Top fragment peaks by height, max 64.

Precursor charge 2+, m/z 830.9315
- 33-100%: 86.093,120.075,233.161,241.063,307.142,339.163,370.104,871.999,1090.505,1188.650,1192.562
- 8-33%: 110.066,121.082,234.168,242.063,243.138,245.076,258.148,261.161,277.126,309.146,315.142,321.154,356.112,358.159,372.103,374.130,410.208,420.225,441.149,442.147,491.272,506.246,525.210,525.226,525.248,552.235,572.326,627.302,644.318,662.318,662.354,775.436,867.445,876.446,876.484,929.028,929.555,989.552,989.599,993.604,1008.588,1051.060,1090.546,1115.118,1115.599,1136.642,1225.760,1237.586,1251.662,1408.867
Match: [-17.0265]-QVQADFITLGLSEEK
Est. probability: 90%
Could also be: n/a
Modifications: cyclisation to pyroglutamate on the N-terminus | Explained intensity: 21% | Backbone bonds with an ion: 7 of 14 | Protein's organism: Homo sapiens | Observed mass: 1659.848 Da | Residues whose order the peaks leave open: Q1-Q3, G10-K15
Ions assigned: [(662.354, "y6"), (775.436, "y7"), (876.484, "y8"), (989.552, "y9"), (1136.642, "y10"), (1251.662, "y11"), (339.163, "b3"), (410.208, "b4"), (525.226, "b5"), (258.148, "y2-H2O"), (644.318, "y6-H2O"), (321.154, "b3-H2O")]

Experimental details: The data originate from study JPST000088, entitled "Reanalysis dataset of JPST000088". Source organism: Homo sapiens. Proteolysis: trypsin. The instrument in this experiment was TripleTOF 5600.